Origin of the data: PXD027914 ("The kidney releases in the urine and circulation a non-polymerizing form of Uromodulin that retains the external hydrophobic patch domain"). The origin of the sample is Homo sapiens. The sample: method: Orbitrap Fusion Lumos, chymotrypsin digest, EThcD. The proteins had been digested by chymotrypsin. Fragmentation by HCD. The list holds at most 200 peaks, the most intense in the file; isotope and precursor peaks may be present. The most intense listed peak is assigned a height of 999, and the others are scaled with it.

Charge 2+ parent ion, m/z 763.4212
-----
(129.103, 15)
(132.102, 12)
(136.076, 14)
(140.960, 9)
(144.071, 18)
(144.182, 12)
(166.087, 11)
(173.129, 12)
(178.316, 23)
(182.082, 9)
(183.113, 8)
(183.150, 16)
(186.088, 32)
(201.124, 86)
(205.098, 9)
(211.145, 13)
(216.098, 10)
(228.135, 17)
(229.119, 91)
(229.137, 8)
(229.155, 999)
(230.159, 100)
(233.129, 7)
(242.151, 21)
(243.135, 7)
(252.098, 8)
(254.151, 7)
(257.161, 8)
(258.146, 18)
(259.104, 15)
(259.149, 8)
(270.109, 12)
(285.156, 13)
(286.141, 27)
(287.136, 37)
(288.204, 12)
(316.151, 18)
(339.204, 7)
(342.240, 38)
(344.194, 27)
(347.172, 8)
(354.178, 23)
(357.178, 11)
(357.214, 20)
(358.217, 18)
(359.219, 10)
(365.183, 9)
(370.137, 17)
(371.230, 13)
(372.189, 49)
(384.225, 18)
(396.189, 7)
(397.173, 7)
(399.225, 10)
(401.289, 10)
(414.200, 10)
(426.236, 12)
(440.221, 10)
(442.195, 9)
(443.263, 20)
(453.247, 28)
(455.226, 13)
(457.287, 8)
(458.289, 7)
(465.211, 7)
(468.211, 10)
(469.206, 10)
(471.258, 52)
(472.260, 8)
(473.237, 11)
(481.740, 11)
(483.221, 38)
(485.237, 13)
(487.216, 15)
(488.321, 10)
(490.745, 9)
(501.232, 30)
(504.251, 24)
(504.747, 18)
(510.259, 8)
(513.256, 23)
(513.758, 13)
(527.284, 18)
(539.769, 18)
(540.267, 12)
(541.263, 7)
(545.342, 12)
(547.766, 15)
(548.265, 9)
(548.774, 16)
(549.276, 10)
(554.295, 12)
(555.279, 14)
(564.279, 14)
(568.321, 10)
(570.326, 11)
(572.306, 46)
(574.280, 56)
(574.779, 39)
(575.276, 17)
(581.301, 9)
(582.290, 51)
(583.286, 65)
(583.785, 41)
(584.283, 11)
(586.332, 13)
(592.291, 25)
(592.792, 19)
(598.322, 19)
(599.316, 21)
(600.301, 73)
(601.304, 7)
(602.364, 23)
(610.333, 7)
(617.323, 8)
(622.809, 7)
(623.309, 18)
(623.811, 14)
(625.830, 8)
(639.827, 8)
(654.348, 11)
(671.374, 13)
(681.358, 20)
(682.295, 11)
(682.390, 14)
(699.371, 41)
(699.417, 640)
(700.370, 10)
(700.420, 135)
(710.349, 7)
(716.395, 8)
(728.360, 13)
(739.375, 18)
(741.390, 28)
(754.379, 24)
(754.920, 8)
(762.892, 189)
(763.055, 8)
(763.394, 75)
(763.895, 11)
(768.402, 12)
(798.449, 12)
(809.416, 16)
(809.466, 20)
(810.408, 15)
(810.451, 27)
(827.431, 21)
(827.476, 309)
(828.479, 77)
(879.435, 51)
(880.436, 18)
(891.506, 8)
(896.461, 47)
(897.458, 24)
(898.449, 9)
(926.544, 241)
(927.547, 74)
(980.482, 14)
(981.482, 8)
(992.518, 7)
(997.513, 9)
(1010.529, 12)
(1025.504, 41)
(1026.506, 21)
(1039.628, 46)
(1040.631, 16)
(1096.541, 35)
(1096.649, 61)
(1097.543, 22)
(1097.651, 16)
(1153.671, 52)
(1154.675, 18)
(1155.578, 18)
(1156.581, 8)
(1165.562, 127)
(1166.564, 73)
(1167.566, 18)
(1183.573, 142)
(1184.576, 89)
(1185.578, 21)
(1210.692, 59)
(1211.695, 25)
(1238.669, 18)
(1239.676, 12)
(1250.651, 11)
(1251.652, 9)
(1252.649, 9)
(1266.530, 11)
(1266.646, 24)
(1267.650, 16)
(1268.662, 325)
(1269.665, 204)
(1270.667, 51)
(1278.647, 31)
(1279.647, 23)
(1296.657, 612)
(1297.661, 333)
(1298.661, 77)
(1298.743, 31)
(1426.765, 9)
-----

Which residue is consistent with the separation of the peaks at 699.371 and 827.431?
A residue mass of 128.059, that of glutamine (Q), matches the observed gap of 128.060.

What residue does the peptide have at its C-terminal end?
Leucine or isoleucine, written L/I.

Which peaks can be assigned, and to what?
132.102 = y1 +L, 288.204 = y2 +R, 401.289 = y3 +L, 488.321 = y4 +S, 545.342 = y5 +G, 602.364 = y6 +G, 699.417 = y7 +P, 827.476 = y8 +Q, 926.544 = y9 +V, 1039.628 = y10 +L, 1096.649 = y11 +G, 1153.671 = y12 +G, 1210.692 = y13 +G, 1426.765 = y15 +ES, 229.119 = b2 +VE, 316.151 = b3 +S, 487.216 = b6 +GGG, 600.301 = b7 +L, 699.371 = b8 +V, 827.431 = b9 +Q, 682.390 = y7-NH3, 809.466 = y8-H2O, 810.451 = y8-NH3, 469.206 = b6-H2O, 582.290 = b7-H2O, 681.358 = b8-H2O, 809.416 = b9-H2O, 810.408 = b9-NH3, 201.124 = a2, 572.306 = a7, 671.374 = a8, 228.135 = internal GGL, 258.146 = internal GSL, 259.104 = internal SGGG, 285.156 = internal GGGL, 568.321 = internal PGGSLR, 259.149 = internal GSL iso1, 601.304 = b7 iso1, 700.370 = b8 iso1, 700.420 = y7 iso1, 828.479 = y8 iso1, 927.547 = y9 iso1, 1040.631 = y10 iso1, 1097.651 = y11 iso1, 1154.675 = y12 iso1, 1211.695 = y13 iso1

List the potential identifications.
VESGGGLVQPGGSLRL
Estimated confidence: 99%

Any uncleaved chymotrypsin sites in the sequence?
2, after L7 and L14.

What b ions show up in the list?
b2, b3, b6, b7, b8 and b9.

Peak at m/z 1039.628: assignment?
m/z: 1039.628 | Ion: y10 | Description: the last 10 residues (LVQPGGSLRL), charge 1+